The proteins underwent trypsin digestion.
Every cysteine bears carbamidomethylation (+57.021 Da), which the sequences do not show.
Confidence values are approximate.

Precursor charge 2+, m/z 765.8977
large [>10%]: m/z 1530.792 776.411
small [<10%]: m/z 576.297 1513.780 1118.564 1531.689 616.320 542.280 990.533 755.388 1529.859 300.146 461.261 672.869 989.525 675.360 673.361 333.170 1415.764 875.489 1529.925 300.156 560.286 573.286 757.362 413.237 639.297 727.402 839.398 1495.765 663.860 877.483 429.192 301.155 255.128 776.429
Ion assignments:
  675.36 y6
  776.41 y7 +T
  875.49 y8 +V
  989.53 y9 +N
  1118.56 y10 +E
  616.32 y11++ +L
  672.87 y12++ +L
  1415.76 y13 +A
  300.16 b3 +N[Deamidated]AL
  413.24 b4 +L
  542.28 b5 +E
  755.39 b7 +NV
  301.16 y3-H2O
  663.86 y12-H2O++
  639.30 b6-NH3
  839.40 b8-NH3
  1530.79 precursor
Sequences that fit:
1. N[Deamidated]ALLENVTLDKDGK | very high
Modifications: deamidation on N1 | Chemical formula: C65H111N17O25 | Calculated monoisotopic mass: 1529.7937 Da | Error: -8.4 ppm | Cleavages seen: 8 of 13 | Residues the ladder does not order: L9-K14